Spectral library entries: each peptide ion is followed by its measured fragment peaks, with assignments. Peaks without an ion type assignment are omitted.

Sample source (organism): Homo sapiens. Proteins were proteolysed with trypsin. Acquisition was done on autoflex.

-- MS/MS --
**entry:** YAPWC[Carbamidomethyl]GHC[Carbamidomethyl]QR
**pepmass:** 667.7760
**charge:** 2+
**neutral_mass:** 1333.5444
"m/z","相対強度","帰属"
"303.173","2","y2"
"409.164","2","y6++"
"463.205","12","y3"
"493.687","15","y7-NH3++"
"502.202","14","y7++"
"583.234","3","y4-NH3"
"600.264","9","y4"
"640.264","5","y5-NH3"
"657.287","30","y5"
"800.295","12","y6-NH3"
"817.317","100","y6"
"872.362","3","b7"
"1003.401","17","y7"
Confidence: 99%

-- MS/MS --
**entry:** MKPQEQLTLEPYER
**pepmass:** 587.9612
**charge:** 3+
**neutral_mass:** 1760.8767
"m/z","相対強度","帰属"
"355.157","8","internal PQE"
"428.222","3","b7++"
"467.221","7","y3"
"469.737","4","b8-H2O++"
"483.217","8","internal PQEQ"
"547.249","4","y4-NH3"
"564.277","100","y4"
"582.296","3","parent-NH3+++"
"596.299","7","internal PQEQL"
"675.299","3","y5-H2O"
"693.317","29","y5"
"697.347","15","internal PQEQLT"
"742.350","14","b6"
"742.870","3","y12-H2O++"
"743.374","5","y12-H2O++ iso1"
"806.402","30","y6"
"855.436","12","b7"
"907.451","30","y7"
"938.480","14","b8-H2O"
"956.479","11","b8"
"1069.554","4","b9"
"1260.615","3","y10-NH3"
Confidence: 99%